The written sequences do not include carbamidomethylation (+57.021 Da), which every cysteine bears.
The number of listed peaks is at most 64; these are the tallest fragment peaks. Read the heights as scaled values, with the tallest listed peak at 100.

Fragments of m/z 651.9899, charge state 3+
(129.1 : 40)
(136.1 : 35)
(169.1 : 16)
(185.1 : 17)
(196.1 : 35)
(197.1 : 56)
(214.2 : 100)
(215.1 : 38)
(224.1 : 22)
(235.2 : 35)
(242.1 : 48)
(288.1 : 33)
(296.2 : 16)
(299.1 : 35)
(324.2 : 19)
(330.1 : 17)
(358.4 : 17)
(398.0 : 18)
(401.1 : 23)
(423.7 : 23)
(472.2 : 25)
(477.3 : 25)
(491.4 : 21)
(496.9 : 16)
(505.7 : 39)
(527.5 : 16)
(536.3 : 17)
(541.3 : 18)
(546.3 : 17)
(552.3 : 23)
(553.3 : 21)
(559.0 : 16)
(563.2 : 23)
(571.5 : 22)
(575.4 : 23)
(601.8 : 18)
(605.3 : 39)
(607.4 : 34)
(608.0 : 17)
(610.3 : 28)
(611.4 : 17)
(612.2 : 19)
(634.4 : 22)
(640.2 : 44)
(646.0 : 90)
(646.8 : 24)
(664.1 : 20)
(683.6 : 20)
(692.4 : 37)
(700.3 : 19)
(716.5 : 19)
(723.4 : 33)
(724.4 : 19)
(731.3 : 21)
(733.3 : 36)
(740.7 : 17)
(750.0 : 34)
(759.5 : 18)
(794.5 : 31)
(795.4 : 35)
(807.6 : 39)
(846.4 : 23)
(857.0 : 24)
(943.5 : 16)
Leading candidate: QIVDDGLAAQDQHSKLTD (prob. 0.99)
Theoretical neutral mass: 1952.9439 Da | Neutral mass: 1952.948 Da
What each peak is:
235.2,y2 +TD
563.2,y5 +SKL
700.3,y6 +H
943.5,y8 +DQ
472.2,y8(2+)
607.4,y11(2+) +AAQ
664.1,y12(2+) +L
692.4,y13(2+) +G
750.0,y14(2+) +D
807.6,y15(2+) +D
857.0,y16(2+) +V
242.1,b2 +QI
330.1,y3-H2O
546.3,y5-NH3
224.1,b2-H2O
324.2,b3-NH3
610.3,b6-H2O
723.4,b7-H2O
214.2,a2
536.3,y9(2+) or b15(3+)
646.0,p-H2O(3+)

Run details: Species in the dataset: Rhizobium sp. Leaf68 and Sphingomonas sp. Leaf257. Digest: trypsin. Mass spectrometer Orbitrap Fusion, fragmentation HCD. Expect fragment mass errors of up to 0.5 m/z.